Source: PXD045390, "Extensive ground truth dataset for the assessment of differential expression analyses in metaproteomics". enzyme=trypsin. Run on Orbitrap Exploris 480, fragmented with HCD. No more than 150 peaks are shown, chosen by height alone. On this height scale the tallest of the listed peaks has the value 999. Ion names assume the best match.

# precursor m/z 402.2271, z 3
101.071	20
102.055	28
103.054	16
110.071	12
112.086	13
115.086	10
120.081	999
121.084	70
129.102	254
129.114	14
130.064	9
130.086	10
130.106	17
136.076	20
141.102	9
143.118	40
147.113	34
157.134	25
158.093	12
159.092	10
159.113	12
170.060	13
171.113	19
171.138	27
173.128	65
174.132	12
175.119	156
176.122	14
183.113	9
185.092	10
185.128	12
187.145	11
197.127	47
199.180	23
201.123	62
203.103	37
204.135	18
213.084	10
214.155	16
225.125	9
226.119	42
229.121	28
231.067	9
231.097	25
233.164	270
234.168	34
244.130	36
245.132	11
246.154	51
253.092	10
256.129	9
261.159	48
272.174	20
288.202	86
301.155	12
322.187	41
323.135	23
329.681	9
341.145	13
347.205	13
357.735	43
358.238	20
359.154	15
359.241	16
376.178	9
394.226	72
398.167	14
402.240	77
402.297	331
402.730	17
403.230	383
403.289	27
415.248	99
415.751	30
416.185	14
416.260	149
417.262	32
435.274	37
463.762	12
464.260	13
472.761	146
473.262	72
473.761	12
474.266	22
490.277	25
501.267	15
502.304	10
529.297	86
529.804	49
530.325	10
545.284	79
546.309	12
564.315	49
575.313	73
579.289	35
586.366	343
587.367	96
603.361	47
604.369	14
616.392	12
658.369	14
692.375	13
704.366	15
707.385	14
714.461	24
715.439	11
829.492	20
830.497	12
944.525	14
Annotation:
| m/z | ion |
|---|---|
| 112.086 | R-NH3 immonium |
| 120.081 | F immonium |
| 121.084 | F immonium M+1 |
| 129.114 | R immonium |
| 143.118 | int. GL-CO |
| 157.134 | int. LA-CO |
| 158.093 | y1-NH3 |
| 171.113 | int. GL |
| 175.119 | y1 |
| 176.122 | y1 M+1 |
| 185.128 | int. LA |
| 233.164 | a2 |
| 234.168 | a2 M+1 |
| 244.130 | int. DK |
| 245.132 | int. DK M+1 |
| 246.154 | y2 |
| 261.159 | b2 |
| 301.155 | b5-H2O²⁺ |
| 357.735 | y7²⁺ |
| 358.238 | y7²⁺ M+1 |
| 359.154 | int. DDK |
| 415.248 | y8²⁺ |
| 415.751 | y8²⁺ M+1 |
| 416.260 | y4 |
| 417.262 | y4 M+1 |
| 472.761 | y9²⁺ |
| 473.262 | y9²⁺ M+1 |
| 473.761 | y9²⁺ M+2 |
| 529.297 | y10²⁺ |
| 529.804 | y10²⁺ M+1 |
| 586.366 | y6 |
| 587.367 | y6 M+1 |
| 714.461 | y7 |
| 829.492 | y8 |
| 830.497 | y8 M+1 |
Ranked matches:
* FLDDKGLGLAR | 99%
Calculated mass: 1203.6612 Da | Backbone bonds with an ion: 8 of 10 | Precursor neutral mass: 1203.659 Da